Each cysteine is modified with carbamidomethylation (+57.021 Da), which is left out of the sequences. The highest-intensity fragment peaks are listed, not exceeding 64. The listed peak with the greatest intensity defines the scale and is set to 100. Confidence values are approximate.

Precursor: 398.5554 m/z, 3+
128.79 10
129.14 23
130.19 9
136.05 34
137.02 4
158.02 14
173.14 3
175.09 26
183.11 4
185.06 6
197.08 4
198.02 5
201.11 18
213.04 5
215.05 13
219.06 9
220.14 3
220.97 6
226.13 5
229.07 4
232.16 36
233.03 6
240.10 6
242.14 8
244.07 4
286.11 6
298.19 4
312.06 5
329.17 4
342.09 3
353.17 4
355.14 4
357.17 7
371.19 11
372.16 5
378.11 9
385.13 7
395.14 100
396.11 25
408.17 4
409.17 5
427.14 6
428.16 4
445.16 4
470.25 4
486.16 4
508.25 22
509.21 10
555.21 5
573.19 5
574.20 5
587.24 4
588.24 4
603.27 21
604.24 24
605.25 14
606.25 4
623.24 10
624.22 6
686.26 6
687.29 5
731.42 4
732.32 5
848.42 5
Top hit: LKEVTDIYGR
Reliability: high
PTMs: none | Error: -0.7 ppm | Explained intensity: 52% | Organism: Trichodesmium erythraeum
Fragment annotation: imm(Y) (136.05); y1-NH3+ (158.02); y1+ (175.09); y2-NH3+ (215.05); y2+ (232.16); b2+ (242.14); b5++ (286.11); b3-H2O+ (353.17); b3+ (371.19); y3-NH3+ (378.11); y3+ (395.14); y3+ iso1 (396.11); b4+ (470.25); y4+ (508.25); y4+ iso1 (509.21); y5+ (623.24); b6+ (686.26)

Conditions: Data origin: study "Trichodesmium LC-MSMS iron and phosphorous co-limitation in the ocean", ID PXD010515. The sample was prepared from Trichodesmium erythraeum IMS101. Sample conditions: strain: IMS101. The enzyme used for digestion was trypsin. The measurements were made on Orbitrap Fusion. Fragment tolerance: 0.5 m/z.